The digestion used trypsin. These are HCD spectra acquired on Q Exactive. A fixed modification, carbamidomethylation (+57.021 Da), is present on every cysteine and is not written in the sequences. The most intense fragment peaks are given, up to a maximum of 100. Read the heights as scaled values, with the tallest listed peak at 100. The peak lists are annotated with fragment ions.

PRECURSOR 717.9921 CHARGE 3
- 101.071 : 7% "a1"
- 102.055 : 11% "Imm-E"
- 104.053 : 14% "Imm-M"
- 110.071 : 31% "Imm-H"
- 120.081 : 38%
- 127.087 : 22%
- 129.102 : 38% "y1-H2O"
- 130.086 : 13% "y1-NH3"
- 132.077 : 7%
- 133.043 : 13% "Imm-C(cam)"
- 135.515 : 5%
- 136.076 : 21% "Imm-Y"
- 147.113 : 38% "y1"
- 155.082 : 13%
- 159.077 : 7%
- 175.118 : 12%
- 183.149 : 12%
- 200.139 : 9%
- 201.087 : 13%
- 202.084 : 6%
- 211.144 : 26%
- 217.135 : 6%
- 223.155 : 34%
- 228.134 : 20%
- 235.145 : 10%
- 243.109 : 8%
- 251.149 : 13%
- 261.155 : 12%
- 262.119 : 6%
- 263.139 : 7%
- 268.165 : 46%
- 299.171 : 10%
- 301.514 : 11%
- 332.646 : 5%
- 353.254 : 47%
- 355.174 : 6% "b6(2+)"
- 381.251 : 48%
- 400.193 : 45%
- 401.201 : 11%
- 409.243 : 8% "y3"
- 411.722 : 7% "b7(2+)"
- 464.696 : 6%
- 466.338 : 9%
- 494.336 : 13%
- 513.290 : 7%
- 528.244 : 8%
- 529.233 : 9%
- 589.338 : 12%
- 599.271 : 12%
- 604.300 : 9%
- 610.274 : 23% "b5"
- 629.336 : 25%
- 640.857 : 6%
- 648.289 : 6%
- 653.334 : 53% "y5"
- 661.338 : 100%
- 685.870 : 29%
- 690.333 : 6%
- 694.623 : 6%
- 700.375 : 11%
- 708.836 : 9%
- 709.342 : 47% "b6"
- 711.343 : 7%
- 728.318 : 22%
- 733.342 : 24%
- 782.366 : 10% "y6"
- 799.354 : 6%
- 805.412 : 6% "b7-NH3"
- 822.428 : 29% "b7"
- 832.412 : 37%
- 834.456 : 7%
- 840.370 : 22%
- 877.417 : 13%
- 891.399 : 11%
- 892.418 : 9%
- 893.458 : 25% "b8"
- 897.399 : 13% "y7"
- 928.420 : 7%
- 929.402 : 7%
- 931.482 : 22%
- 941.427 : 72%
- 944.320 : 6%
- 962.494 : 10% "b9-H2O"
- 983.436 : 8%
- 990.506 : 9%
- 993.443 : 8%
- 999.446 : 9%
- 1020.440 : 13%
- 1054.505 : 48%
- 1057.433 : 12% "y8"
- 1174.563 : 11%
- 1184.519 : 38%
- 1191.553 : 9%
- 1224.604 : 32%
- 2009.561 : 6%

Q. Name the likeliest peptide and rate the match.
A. QAHLCVLASDCDEPM(ox)YVK (fairly confident, 90%); alternatively QAHLCVLASNCDEPM(ox)YVK via the M+1 peak (doubtful, 5%)
The evidence is split between these peptides.
Probable co-eluting peptide: LPGLITSM(ox)ETTGAK (2+), giving b2 211.14, b3 268.17, b4 381.25, b5 494.34, y8 840.37, y9 941.43, y10 1054.51, y12 1224.60